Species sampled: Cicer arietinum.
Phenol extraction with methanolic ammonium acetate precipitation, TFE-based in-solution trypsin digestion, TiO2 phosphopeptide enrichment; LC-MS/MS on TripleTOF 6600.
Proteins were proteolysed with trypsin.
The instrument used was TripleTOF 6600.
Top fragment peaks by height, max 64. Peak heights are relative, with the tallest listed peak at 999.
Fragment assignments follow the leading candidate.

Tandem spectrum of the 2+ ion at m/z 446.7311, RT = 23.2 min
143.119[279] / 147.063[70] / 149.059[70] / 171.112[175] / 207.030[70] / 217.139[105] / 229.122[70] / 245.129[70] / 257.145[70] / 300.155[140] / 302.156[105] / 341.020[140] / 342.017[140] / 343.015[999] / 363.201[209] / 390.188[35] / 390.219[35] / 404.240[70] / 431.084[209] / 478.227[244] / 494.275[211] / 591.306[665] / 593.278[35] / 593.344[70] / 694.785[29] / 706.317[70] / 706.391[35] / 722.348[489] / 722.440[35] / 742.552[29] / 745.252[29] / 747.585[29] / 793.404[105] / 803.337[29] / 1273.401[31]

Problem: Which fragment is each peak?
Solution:
363.20: y3
478.23: y4
591.31: y5
722.35: y6
171.11: b2
302.16: b3
245.13: y2-NH3
143.12: a2

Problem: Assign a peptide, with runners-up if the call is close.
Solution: GLMLDTSR
How sure: 98%

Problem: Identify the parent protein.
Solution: Beta-hexosaminidase (LOC101508517, A0A1S2XNH7), residues 208 to 215 (shared; other genes: 1).

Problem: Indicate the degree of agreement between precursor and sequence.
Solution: Calculated m/z: 446.7315; error: -0.8 ppm.